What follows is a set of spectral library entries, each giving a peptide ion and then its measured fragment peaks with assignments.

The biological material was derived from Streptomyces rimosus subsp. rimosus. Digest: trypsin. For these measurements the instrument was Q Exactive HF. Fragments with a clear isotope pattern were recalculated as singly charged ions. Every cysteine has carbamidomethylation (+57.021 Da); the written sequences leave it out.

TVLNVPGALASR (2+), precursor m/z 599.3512
84.045/0.01, 84.081/0.01, 86.097/0.12 Imm-L/I, 101.072/0.06,
106.046/0.01, 110.072/0.02, 120.081/0.01, 128.107/0.04,
129.103/0.04, 136.076/0.01, 147.113/0.03, 155.118/0.01,
173.129/0.86 a2, 175.120/0.05 y1, 175.134/0.01, 183.113/0.02 b2-H2O,
186.125/0.02 int(NV-CO), 191.080/0.03, 200.139/0.01 int(LN-CO), 201.124/0.32 b2,
211.108/0.01, 214.119/0.02 int(NV), 228.135/0.19 int(LN), 230.078/0.03,
255.172/0.02, 260.198/0.03, 282.182/0.01, 296.198/0.01 b3-H2O,
297.156/0.02, 301.152/0.02, 311.208/0.02, 314.208/0.03 b3,
315.166/0.01, 327.203/0.04 int(VLN), 329.147/0.02, 339.202/0.02 int(PGAL),
355.200/0.01, 370.174/0.01, 382.248/0.01, 383.230/0.02,
396.225/0.02, 410.239/0.03 b4-H2O, 411.229/0.02 b4-NH3, 428.253/0.07 b4,
482.299/0.01, 499.323/0.01 a5, 509.311/0.02 b5-H2O, 510.297/0.02 b5-NH3,
527.318/0.04 b5, 536.346/0.02, 573.300/0.01, 574.332/0.03 y6,
596.237/0.01, 623.231/0.01, 624.233/0.03, 644.335/0.03,
653.374/0.02 y7-H2O, 654.364/0.02 y7-NH3, 671.385/1.00 y7, 736.316/0.01,
737.319/0.02, 753.421/0.01 y8-NH3, 757.423/0.04, 770.455/0.10 y8,
824.454/0.02, 867.473/0.01 y9-NH3, 870.502/0.02, 884.495/0.19 y9,
980.545/0.01 y10-NH3, 995.502/0.02, 996.509/0.11, 997.577/0.19 y10
Assignment confidence: near certain, 99%

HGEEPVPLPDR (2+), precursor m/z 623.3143
86.097/0.17 Imm-L/I, 93.046/0.02, 101.072/0.03, 102.056/0.01 Imm-E,
110.072/1.00 Imm-H, 112.088/0.02 Imm-R-NH3, 116.071/0.02, 120.082/0.01,
129.103/0.04, 130.087/0.01, 136.076/0.03, 138.067/0.06,
141.103/0.01, 147.113/0.03, 150.067/0.01, 156.078/0.02,
158.093/0.02 y1-NH3, 159.077/0.01 int(GE-CO), 161.093/0.02, 167.094/0.07 a2,
169.098/0.01, 169.135/0.02 int(PV-CO), 171.077/0.02, 175.120/0.27 y1,
185.129/0.02, 186.124/0.02, 187.073/0.02 int(GE), 189.088/0.02,
191.087/0.02, 195.088/0.38 b2, 197.129/0.02 int(PV), 213.089/0.01 int(PD),
214.119/0.02, 226.156/0.01, 227.103/0.01 int(EP), 230.115/0.01,
235.120/0.01, 244.167/0.05, 273.136/0.02, 284.162/0.08,
288.111/0.02, 296.137/0.01 a3, 301.131/0.03, 302.173/0.03,
306.121/0.17 b3-H2O, 324.131/0.16 b3, 327.169/0.02, 370.174/0.11 y3-NH3,
373.211/0.02, 387.200/0.09 y3, 425.179/0.08 a4, 435.165/0.03 b4-H2O,
438.251/0.05, 453.174/0.27 b4, 458.234/0.01, 466.241/0.02,
509.285/0.03, 550.228/0.02 b5, 580.313/0.03 y5-NH3, 597.338/0.25 y5,
602.309/0.02, 605.308/0.01, 621.299/0.05 a6, 629.307/0.02,
631.297/0.01, 649.295/0.11 b6, 696.402/0.02 y6, 709.402/0.02,
710.407/0.03, 758.357/0.02, 776.429/0.01 y7-NH3, 793.459/0.62 y7,
831.430/0.02, 832.430/0.02, 859.432/0.04 b8, 873.469/0.06,
904.486/0.03 y8-H2O, 921.428/0.02, 922.501/0.16 y8, 943.495/0.01,
944.509/0.04, 1033.530/0.01 y9-H2O, 1034.506/0.02, 1051.543/0.21 y9,
1071.515/0.02 b10, 1090.547/0.02 y10-H2O, 1108.567/0.59 y10, 1210.594/0.02,
1227.617/0.15, 1245.629/0.95 parent
Assignment confidence: near certain, 99%